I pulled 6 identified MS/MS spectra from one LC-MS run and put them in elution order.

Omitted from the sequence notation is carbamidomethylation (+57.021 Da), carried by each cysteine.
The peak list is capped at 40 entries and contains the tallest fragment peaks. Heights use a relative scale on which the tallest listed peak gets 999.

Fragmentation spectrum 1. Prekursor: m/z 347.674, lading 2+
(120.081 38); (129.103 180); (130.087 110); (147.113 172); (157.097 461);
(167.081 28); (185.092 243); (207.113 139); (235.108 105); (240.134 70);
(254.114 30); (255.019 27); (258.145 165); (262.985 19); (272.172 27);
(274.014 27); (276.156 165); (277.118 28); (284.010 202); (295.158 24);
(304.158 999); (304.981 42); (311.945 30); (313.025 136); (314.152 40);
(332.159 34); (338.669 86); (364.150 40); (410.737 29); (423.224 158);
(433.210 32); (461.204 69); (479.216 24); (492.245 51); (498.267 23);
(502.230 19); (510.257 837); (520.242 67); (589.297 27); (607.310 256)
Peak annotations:
120.081,Imm-F
129.103,y1-18
130.087,y1-17
147.113,y1
157.097,a2
167.081,b2-18
185.092,b2
207.113,int SF-28
235.108,int SF
254.114,b3-18
258.145,y2-18
276.156,y2
277.118,int FE
304.158,y5^2+
314.152,int PSF-18
332.159,int PSF
338.669,precursor-18^2+
364.150,int SFE
423.224,y3
461.204,int PSFE
492.245,y4-18
510.257,y4
589.297,y5-18
607.310,y5
Possible identities:
  SPSFEK	0.99
Mods: none
Order taken from the database: none

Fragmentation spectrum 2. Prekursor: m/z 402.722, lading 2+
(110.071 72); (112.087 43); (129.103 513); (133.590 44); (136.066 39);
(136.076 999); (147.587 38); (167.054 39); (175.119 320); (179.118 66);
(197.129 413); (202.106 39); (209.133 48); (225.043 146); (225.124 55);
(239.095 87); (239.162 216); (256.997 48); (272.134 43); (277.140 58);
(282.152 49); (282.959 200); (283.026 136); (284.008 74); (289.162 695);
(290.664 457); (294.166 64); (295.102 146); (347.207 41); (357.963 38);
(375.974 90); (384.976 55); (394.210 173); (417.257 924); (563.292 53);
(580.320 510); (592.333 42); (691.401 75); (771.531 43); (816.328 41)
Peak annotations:
112.087,Imm-R-17
136.076,Imm-Y
175.119,y1
197.129,a2
225.124,b2
272.134,y2-17
282.152,y4-17^2+
289.162,y2
290.664,y4^2+
347.207,y5^2+
394.210,precursor-17^2+
417.257,y3
563.292,y4-17
580.320,y4
Possible identities:
  (pyro)-QLYKNR	0.99
Mods: cyclisation to pyroglutamate on the N-terminus
Order taken from the database: none

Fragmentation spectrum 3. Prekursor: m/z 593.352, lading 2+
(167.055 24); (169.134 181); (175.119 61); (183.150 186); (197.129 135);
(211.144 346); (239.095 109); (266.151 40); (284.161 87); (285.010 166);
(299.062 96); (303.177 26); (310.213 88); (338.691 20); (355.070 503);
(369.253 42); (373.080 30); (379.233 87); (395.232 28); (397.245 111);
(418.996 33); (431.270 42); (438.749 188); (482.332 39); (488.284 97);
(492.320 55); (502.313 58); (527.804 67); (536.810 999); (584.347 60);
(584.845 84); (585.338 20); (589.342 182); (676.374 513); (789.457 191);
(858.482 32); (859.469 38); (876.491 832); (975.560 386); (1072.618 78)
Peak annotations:
169.134,int PV-28
175.119,y1
183.150,a2
197.129,int PV
211.144,b2
266.151,int PVS-18
284.161,int PVS
303.177,y2
310.213,b3
338.691,y6^2+
369.253,a4
379.233,b4-18
395.232,y7^2+
397.245,b4
431.270,y3
438.749,y8^2+
488.284,y9^2+
492.320,b5-18
502.313,y4
527.804,y10-18^2+
536.810,y10^2+
584.347,precursor-18^2+
584.845,precursor-18^2+ isotope
589.342,y5
676.374,y6
789.457,y7
858.482,y8-18
859.469,y8-17
876.491,y8
975.560,y9
1072.618,y10
Possible identities:
  LPVSLSSAKQR	0.99
Mods: none
Order taken from the database: none

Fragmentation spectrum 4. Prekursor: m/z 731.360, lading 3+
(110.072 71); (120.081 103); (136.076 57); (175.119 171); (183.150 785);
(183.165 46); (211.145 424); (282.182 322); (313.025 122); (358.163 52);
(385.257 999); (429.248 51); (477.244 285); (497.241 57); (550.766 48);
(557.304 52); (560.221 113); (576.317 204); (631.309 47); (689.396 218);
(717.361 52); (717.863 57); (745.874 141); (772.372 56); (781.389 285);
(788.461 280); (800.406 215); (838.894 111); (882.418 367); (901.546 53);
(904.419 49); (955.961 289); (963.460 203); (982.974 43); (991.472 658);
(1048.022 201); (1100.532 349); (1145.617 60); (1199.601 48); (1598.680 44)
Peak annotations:
110.072,Imm-H
120.081,Imm-F
136.076,Imm-Y
175.119,y1
183.150,a2
211.145,b2
282.182,b3
385.257,y3
429.248,b4
497.241,b10^2+
550.766,y9^2+
557.304,y5
631.309,b6
717.361,y12^2+
717.863,y12^2+ isotope
745.874,y13^2+
772.372,y14-18^2+
781.389,y14^2+
800.406,y7
838.894,y15^2+
882.418,y16^2+
904.419,b17^2+
955.961,y17^2+
963.460,y8
991.472,y18^2+
1048.022,y19^2+
1100.532,y9
1199.601,y10
Possible identities:
  PLAFSDAGPHVHYGWGDPIR	0.99
Mods: none
Order taken from the database: P9-H10, G14-W15, G16-D17, P18-I19

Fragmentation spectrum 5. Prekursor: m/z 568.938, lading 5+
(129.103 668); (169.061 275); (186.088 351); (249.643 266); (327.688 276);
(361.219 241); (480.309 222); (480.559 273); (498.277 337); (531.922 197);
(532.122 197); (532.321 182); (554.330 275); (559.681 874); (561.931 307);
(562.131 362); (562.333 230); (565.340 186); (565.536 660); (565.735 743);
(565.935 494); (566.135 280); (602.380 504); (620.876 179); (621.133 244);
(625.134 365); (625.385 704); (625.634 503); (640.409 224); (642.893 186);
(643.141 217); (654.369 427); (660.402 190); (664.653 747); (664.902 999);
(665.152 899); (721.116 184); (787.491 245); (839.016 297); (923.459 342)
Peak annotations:
169.061,b2-17
186.088,b2
249.643,y4^2+
327.688,y6^2+
361.219,y3
498.277,y4
531.922,y25^5+
532.122,y25^5+ isotope
532.321,y25^5+ 2nd isotope
559.681,y16^3+
565.340,precursor-18^5+
565.536,precursor-17^5+
565.735,precursor-17^5+ isotope
565.935,precursor-17^5+ 2nd isotope
566.135,precursor-17^5+ 3rd isotope
602.380,y17^3+
654.369,y6
787.491,y22^3+
839.016,y16^2+
923.459,b9
Possible identities:
  GQSAHSLLEIKAVALRTVAIKGVHSVR	0.90
Mods: none
Order taken from the database: G1-Q2, S3-H5, S6-E9, A12-K21, G22-V23, S25-R27

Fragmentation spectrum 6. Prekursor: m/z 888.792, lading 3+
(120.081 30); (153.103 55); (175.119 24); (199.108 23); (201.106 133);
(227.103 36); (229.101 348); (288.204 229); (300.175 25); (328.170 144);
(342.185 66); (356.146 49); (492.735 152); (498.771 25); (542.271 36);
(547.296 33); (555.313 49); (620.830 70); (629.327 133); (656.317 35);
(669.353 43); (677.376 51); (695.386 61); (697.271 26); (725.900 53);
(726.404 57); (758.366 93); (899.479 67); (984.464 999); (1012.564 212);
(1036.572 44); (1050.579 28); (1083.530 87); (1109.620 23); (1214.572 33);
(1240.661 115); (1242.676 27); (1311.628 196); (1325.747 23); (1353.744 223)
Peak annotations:
120.081,Imm-F
175.119,y1
199.108,int PE-28
201.106,int PM-28
227.103,int PE
229.101,int PM
288.204,y2
300.175,b3-18
328.170,int PMV
342.185,int LPM
356.146,int PEE
492.735,y8^2+
542.271,y9^2+
555.313,b10^2+
620.830,b11^2+
629.327,y5
656.317,y11^2+
677.376,b12^2+
695.386,int PLSHFL
697.271,int PEEPED
725.900,b13^2+
726.404,b13^2+ isotope
758.366,y6
899.479,b8
984.464,y8
1012.564,b9
1083.530,y9
1109.620,b10
1214.572,y10
1240.661,b11
1311.628,y11
1325.747,a12
1353.744,b12
Possible identities:
  GFLPLSHFLPMLPMVPEEPEDLR	0.99
Mods: none
Order taken from the database: G1-F8, P16-E17, P19-D21

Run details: This sample is of Homo sapiens origin. Cleavage enzyme: trypsin. Fragmentation used: HCD.